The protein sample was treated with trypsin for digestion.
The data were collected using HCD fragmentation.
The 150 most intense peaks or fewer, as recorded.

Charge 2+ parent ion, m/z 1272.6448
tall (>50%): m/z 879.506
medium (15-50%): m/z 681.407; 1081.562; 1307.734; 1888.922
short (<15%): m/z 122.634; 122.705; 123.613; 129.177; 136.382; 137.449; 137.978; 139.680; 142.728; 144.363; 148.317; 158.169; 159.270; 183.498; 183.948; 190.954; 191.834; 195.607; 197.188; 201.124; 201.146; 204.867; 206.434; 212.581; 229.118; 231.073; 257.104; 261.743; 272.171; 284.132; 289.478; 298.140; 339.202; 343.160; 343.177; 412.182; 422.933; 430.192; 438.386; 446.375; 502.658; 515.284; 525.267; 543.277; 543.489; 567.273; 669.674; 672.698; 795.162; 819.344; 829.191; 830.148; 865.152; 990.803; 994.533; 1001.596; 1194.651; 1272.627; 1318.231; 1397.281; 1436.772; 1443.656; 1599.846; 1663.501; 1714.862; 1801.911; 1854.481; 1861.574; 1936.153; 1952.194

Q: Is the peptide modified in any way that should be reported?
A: Nope.

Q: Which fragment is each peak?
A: 879.506 -> y9 | 681.407 -> y7 | 1888.922 -> y18 | 1081.562 -> y11 | 1307.734 -> y13 | 412.182 -> b4-H2O | 525.267 -> b5-H2O | 1599.846 -> y15 | 994.533 -> y10 | 1194.651 -> y12 | 272.171 -> y2 | 430.192 -> b4 | 229.118 -> b2 | 1714.862 -> y16 | 515.284 -> a5 | 543.277 -> b5 | 1801.911 -> y17 | 343.160 -> b3 | 1436.772 -> y14 | 339.202 -> int(PGAL) | 201.124 -> a2

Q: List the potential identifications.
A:
#1 DLNSLISSDYELLSDPTPGALAPR - 99%

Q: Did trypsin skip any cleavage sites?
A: No.

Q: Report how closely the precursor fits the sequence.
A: The calculated m/z is 1272.6450, so the error is -0.2 ppm.

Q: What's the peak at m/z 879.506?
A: The m/z 879.506 peak is y9, meaning the last 9 residues (PTPGALAPR), charge 1+.